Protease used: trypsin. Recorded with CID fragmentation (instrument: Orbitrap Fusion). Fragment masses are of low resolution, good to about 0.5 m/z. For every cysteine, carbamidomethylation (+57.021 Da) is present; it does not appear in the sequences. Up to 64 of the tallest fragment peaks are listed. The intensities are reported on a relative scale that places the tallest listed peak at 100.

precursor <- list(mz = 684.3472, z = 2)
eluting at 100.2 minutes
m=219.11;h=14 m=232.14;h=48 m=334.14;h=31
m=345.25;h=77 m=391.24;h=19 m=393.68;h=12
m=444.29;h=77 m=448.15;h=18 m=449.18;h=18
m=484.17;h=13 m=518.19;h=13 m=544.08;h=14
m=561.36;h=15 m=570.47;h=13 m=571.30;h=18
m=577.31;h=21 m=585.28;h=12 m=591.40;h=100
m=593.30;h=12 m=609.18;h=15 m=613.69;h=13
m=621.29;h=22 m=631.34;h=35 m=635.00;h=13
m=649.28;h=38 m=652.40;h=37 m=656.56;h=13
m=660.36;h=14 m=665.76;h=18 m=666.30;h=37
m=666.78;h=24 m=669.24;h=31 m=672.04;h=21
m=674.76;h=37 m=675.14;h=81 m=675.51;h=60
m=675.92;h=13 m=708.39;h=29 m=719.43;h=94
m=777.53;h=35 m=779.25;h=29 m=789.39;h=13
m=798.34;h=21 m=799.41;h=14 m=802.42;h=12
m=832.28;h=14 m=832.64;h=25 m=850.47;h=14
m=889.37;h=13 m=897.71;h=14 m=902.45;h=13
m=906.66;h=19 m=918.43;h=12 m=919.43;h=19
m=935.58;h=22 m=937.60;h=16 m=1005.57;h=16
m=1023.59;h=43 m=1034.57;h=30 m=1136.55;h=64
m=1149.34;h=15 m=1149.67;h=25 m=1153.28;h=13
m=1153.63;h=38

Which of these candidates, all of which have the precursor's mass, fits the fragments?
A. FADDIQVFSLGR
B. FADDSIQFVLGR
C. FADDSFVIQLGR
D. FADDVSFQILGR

Option B, FADDSIQFVLGR. Matched fragment ions of the b and y series: 12 for A, 17 for B, 12 for C and 12 for D.

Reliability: high, 99%
Interpreted peaks: {"y5+": 591.40, "y6+": 719.43, "parent-H2O++": 675.14, "y4+": 444.29, "y3+": 345.25, "b10+": 1136.55, "y2+": 232.14, "b9+": 1023.59, "b6+": 649.28, "b3+": 334.14, "y9+": 1034.57, "y10+": 1149.67, "y7+": 832.64, "a6+": 621.29, "y8+": 919.43, "b4+": 449.18, "b9-H2O+": 1005.57, "b2+": 219.11, "b5-H2O+": 518.19}